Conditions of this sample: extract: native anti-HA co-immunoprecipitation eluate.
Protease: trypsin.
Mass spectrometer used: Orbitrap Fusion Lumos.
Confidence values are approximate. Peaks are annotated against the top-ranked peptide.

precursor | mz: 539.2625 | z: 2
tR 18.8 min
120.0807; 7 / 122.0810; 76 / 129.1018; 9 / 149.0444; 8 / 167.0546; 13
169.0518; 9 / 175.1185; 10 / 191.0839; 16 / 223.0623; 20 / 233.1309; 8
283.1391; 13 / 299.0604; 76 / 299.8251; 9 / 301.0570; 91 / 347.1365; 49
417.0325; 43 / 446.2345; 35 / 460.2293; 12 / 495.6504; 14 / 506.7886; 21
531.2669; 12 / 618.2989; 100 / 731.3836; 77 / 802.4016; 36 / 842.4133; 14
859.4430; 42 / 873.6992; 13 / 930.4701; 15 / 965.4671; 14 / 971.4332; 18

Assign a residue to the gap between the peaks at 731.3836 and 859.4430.
gap=128.0594; residue=glutamine (Q); residue mass=128.0586

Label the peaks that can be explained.
- y1 +R, 175.1185
- y5, 531.2669
- y7 +IS, 731.3836
- y8 +Q, 859.4430
- y9 +A, 930.4701
- b3 +M[Oxidation]AQ, 347.1365
- b4 +I, 460.2293
- b6 +SA, 618.2989
- y8-NH3, 842.4133
- b3-CH4SO, 283.1391
- a2, 191.0839

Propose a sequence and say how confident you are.
M[Oxidation]AQISAGMPR
Posterior probability: 0.99

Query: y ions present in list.
y1, y5, y7, y8 and y9.

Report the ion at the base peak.
You are looking at b6 at m/z 618.2989, which corresponds to the first 6 residues (MAQISA), charge 1+.